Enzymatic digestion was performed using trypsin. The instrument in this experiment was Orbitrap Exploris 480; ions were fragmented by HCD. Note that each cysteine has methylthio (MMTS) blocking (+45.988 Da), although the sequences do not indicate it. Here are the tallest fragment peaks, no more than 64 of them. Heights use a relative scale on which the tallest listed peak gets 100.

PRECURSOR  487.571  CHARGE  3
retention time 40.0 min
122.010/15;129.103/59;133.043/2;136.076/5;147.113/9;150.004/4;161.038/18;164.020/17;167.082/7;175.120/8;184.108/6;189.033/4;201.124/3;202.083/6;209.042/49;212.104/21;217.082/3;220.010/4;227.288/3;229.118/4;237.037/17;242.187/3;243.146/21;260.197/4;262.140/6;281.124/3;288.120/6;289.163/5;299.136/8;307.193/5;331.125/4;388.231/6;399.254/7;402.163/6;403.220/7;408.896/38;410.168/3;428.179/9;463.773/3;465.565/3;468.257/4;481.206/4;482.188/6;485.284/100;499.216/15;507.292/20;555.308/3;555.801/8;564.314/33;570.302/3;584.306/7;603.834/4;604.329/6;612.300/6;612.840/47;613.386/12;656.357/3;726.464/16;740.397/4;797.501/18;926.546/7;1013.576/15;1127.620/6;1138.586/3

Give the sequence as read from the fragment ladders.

A precursor at m/z 487.571 with charge 3+ means a neutral mass of 1459.691 Da.

y ladder, starting at 19.018 for water plus a proton, read from the C-terminus:
y1 175.120: +156.102 = R
y2 289.163: +114.043 = N
y3 388.231: +99.068 = V
y4 485.284: +97.053 = P
y6 726.464: +241.180 = a gap consistent with K + L/I
y7 797.501: +71.037 = A
y8 926.546: +129.045 = E
y9 1013.576: +87.030 = S
y10 1127.620: +114.044 = N
Spacing between the final y ion and MH+: 333.08 = an unassigned stretch

From these steps alone: <333.08>NSEA<241.180>PVNR.

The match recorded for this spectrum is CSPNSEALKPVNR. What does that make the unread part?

333.08 Da is C(+45.99)SP, whose residues add up to 333.082.
241.180 Da is LK, whose residues add up to 241.179.
Whole peptide: calculated 1459.691 Da, measured 1459.691.

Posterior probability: 0.99
Peak annotations:
a1: 122.010
y1: 175.120
internal PN-CO: 184.108
internal NS: 202.083
a2: 209.042
internal PN: 212.104
internal SE: 217.082
b2: 237.037
internal LK: 242.187
y4 2+: 243.146
internal SPN-H2O: 281.124
internal SEA: 288.120
y2: 289.163
internal SPN: 299.136
y5 2+: 307.193
internal NSE: 331.125
y3: 388.231
y7 2+: 399.254
internal NSEA: 402.163
y11 3+: 408.896
internal PNSE: 428.179
y8 2+: 463.773
y4-NH3: 468.257
y4: 485.284
internal PNSEA: 499.216
y9 2+: 507.292
y10-H2O 2+: 555.308
y10-NH3 2+: 555.801
y10 2+: 564.314
y11-H2O 2+: 603.834
y11-NH3 2+: 604.329
internal PNSEAL: 612.300
y11 2+: 612.840
y12 2+: 656.357
y6: 726.464
y7: 797.501
y8: 926.546
y9: 1013.576
y10: 1127.620